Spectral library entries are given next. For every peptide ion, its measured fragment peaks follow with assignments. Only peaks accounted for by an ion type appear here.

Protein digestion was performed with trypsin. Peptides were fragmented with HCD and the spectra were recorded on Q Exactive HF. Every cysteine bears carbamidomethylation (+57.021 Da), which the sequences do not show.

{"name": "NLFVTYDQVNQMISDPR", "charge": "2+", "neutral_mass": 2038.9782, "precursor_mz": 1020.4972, "x": [120.081,175.119,200.139,219.149,228.134,247.145,272.172,330.181,347.207,348.194,357.192,358.173,375.202,387.200,474.231,474.278,557.309,558.297,575.320,587.314,718.358,720.367,846.416,853.419,960.458,963.442,1059.517,1187.602,1302.612,1465.663,1549.701,1566.728,1665.785], "int": [19,4,15,3,20,2,100,3,3,2,2,1,42,2,7,3,3,2,3,5,5,2,2,1,11,1,6,5,10,7,1,14,5], "ann": ["imm. F","y1","a2","FV-28 internal","b2","FV internal","y2","FVT-18 internal","a3","FVT internal","b3-18","b3-17","b3","y3","y4","b4","b5-18","b5-17","b5","y5","y6","b6-18","y7","b7","y8","b8-18","y9","y10","y11","y12","y13-17","y13","y14"]}
Estimated confidence: high, 99%

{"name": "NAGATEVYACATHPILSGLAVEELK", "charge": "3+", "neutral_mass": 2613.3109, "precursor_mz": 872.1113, "x": [110.072,129.102,147.113,158.092,169.061,186.087,212.103,226.082,230.112,231.098,243.109,260.196,286.151,297.117,314.145,330.165,359.156,371.232,389.238,397.182,398.165,415.193,518.278,526.232,527.213,544.238,626.280,643.304,688.395,703.409,866.112,869.457,904.984,945.524,986.514,1036.050,1058.600,1092.058,1100.578,1151.098,1186.608,1206.617,1215.134,1268.742,1405.792], "int": [3,5,5,63,9,100,3,4,4,8,74,14,9,5,35,4,3,3,4,5,10,11,9,16,9,10,5,4,3,4,5,13,27,5,72,38,4,4,25,40,10,4,23,44,5], "ann": ["imm. H","y1-18","y1","a2","b2-17","b2","GAT-18 internal","b3-17","GAT internal","TE internal","b3","y2","a4","b4-17","b4","TEV internal","GATE internal","y3-18","y3","b5-18","b5-17","b5","y4","b6-18","b6-17","b6","b7-17","b7","y6","y13^2","prec-18^3","y16^2","y17^2","y9","y18^2","y19^2","y10","y20-17^2","y20^2","y21^2","y22^2","y23-17^2","y23^2","y12","y13"]}
Estimated confidence: high, 99%

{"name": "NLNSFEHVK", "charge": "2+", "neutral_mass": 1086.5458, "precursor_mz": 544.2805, "x": [102.056,110.072,129.102,130.086,147.112,200.139,202.083,211.108,228.134,237.135,246.181,342.177,383.238,487.257,512.284,746.383,843.397,860.425], "int": [3,11,23,15,22,100,7,6,32,3,5,3,13,3,6,26,14,62], "ann": ["imm. E","imm. H","y1-18","y1-17","y1","a2","NS internal","b2-17","b2","HV internal","y2","b3","y3","y8^2","y4","y6","y7-17","y7"]}
Estimated confidence: high, 99%